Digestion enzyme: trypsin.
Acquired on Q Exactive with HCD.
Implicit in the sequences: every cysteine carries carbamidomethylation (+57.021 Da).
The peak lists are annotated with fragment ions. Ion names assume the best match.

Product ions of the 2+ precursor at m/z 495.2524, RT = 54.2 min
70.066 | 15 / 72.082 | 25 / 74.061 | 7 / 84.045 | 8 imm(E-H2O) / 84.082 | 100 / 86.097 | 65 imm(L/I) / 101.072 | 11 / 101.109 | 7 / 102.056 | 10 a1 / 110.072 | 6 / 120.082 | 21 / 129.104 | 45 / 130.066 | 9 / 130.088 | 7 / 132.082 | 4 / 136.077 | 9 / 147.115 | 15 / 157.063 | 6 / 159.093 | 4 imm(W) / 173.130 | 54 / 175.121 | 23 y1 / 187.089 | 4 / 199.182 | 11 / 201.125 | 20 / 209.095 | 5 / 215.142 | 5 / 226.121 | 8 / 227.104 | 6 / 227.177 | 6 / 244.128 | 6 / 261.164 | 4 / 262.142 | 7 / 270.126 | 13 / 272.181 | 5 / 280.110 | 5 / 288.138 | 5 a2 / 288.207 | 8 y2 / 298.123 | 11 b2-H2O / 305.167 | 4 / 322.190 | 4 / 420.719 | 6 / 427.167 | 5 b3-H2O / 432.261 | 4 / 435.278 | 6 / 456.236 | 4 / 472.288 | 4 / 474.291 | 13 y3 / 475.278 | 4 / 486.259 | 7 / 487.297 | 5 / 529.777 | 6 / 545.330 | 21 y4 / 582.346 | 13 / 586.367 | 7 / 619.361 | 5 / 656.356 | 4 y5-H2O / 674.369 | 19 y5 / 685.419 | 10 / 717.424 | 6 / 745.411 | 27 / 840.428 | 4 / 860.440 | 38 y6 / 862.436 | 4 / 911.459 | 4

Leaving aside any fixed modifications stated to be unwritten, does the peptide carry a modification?
No modification to report.

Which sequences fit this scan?
EWEAWIR
How sure: 0.99
Not ruled out: none in contention

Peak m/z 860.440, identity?
m/z 860.440, ion y6, the last 6 residues (WEAWIR), charge 1+.

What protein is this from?
NADH dehydrogenase [ubiquinone] 1 alpha subcomplex assembly factor 2 (NDUFAF2, Q8N183), residues 70 to 76.

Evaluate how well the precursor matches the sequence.
The m/z should be 495.2456 in theory, so the error is +13.7 ppm.